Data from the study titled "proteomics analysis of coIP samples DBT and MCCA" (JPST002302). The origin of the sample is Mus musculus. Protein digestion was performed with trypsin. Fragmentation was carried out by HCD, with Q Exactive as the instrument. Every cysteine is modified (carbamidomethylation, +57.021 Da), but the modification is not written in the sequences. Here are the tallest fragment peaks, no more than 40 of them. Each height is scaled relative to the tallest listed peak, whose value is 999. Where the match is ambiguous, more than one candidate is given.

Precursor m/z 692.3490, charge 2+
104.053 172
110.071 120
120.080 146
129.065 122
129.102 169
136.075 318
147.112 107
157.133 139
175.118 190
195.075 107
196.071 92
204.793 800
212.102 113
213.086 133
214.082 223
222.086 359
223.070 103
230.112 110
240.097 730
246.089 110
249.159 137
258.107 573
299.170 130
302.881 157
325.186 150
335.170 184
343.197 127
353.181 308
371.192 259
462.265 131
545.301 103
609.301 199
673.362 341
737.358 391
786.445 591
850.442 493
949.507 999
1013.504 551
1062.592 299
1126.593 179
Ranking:
#1 [Acetyl]-NTLYLQM[Oxidation]SSLR	80%
Ion assignments: 104.053 (immonium M), 129.065 (a1), 136.075 (immonium Y), 175.118 (y1), 230.112 (a2), 240.097 (b2-18), 258.107 (b2), 343.197 (a3), 353.181 (b3-18), 371.192 (b3), 462.265 (y4), 545.301 (y5-64), 609.301 (y5), 673.362 (y6-64), 737.358 (y6), 786.445 (y7-64), 850.442 (y7), 949.507 (y8-64), 1013.504 (y8), 1062.592 (y9-64), 1126.593 (y9)